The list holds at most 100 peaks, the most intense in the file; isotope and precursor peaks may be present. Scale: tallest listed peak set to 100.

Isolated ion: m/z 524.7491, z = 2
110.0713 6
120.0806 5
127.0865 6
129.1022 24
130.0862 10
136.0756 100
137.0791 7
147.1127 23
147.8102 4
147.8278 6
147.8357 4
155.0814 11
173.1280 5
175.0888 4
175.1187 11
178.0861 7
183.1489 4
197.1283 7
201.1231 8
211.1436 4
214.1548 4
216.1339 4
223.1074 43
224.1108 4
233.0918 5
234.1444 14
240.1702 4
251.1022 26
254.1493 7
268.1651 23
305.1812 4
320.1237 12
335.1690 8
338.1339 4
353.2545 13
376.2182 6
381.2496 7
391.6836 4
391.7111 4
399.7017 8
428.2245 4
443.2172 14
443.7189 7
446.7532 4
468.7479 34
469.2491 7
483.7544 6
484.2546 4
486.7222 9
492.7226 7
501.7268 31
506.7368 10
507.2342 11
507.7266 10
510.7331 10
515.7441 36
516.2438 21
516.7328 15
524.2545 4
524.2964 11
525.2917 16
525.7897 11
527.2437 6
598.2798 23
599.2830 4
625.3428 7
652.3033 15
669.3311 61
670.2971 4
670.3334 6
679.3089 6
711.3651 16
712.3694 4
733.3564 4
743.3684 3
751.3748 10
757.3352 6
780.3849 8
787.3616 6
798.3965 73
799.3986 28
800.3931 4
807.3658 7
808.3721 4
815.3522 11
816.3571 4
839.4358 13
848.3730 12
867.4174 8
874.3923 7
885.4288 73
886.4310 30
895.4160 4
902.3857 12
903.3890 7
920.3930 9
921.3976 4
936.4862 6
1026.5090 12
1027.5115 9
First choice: YSSLAEAASK, carrying a sodium ion in place of a proton (+21.982 Da) at an undetermined site - 90%
Organism: Homo sapiens
Precursor neutral mass: 1047.484 Da
Identified fragments:
* 147.1127 = y1
* 234.1444 = y2
* 305.1812 = y3
* 376.2182 = y4
* 527.2437 = y5
* 598.2798 = y6
* 711.3651 = y7
* 798.3965 = y8
* 399.7017 = y8(2+)
* 885.4288 = y9
* 443.2172 = y9(2+)
* 251.1022 = b2
* 338.1339 = b3
* 815.3522 = b8
* 902.3857 = b9
* 129.1022 = y1-H2O
* 130.0862 = y1-NH3
* 216.1339 = y2-H2O
* 780.3849 = y8-H2O
* 867.4174 = y9-H2O
* 233.0918 = b2-H2O
* 320.1237 = b3-H2O
* 223.1074 = a2
* 787.3616 = a8
* 874.3923 = a9
* 515.7441 = prec-H2O(2+)
* 173.1280 = internal-SL-CO
* 201.1231 = internal-SL
* 136.0756 = imm. Y
* 137.0791 = imm. Y isotope
* 224.1108 = a2 isotope
* 443.7189 = y9(2+) isotope
* 516.2438 = prec-H2O(2+) isotope
* 599.2830 = y6 isotope
* 712.3694 = y7 isotope
* 799.3986 = y8 isotope
* 816.3571 = b8 isotope
* 886.4310 = y9 isotope
* 903.3890 = b9 isotope

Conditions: The sample under study is from Homo sapiens. Sample details: material: laser-microdissected glomeruli from FFPE kidney allograft biopsy. Digested with trypsin. Spectrometer: Orbitrap Fusion Lumos.